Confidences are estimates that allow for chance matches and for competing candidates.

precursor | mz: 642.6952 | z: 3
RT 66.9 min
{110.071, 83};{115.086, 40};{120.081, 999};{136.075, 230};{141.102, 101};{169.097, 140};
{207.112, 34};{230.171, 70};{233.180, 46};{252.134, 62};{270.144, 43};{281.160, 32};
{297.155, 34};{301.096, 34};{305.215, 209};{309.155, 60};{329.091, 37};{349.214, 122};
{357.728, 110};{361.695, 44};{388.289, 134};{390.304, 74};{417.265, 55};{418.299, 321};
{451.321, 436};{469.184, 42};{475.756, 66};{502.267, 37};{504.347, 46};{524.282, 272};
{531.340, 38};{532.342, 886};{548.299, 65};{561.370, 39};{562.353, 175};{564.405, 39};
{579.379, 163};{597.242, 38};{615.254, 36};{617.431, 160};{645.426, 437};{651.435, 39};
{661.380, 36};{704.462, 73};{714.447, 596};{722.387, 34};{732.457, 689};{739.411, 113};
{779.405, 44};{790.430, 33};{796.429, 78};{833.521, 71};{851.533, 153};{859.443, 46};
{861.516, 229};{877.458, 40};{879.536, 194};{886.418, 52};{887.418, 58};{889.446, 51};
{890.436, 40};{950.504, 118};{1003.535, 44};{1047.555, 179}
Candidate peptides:
* (tmtpro)-LNISFPAT(-h2o)GC(cam)QK(tmtpro) - probable
Modifications: a TMTpro tag on the N-terminus, dehydration on T8, carbamidomethylation on C10 and a TMTpro tag on K12; Explained intensity: 76%; Bond coverage: 10 of 11; Protein's organism: Homo sapiens; Neutral mass: 1925.064 Da; Residues the ladder does not order: A7-T8
Fragment assignments: 120.081 immonium F, 141.102 PA-CO internal, 169.097 PA internal, 252.134 PAT(-h2o) internal, 301.096 T(-h2o)GC(cam) internal, 305.215 tag ion, 309.155 PAT(-h2o)G internal, 361.695 y3-NH3++, 390.304 a1+, 418.299 b1+, 451.321 y1+, 469.184 PAT(-h2o)GC(cam) internal, 475.756 y6++, 504.347 a2+, 524.282 y7++, 532.342 b2+, 561.370 y2-H2O+, 562.353 y2-NH3+, 579.379 y2+, 597.242 PAT(-h2o)GC(cam)Q internal, 617.431 a3+, 645.426 b3+, 704.462 a4+, 714.447 b4-H2O+, 722.387 y3-NH3+, 732.457 b4+, 739.411 y3+, 779.405 y4-NH3+, 796.429 y4+, 861.516 b5-H2O+, 950.504 y6+, 1047.555 y7+

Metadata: Biological source: Homo sapiens. Sample details: material: cells. The protein sample was treated with trypsin for digestion. Fragmented using HCD.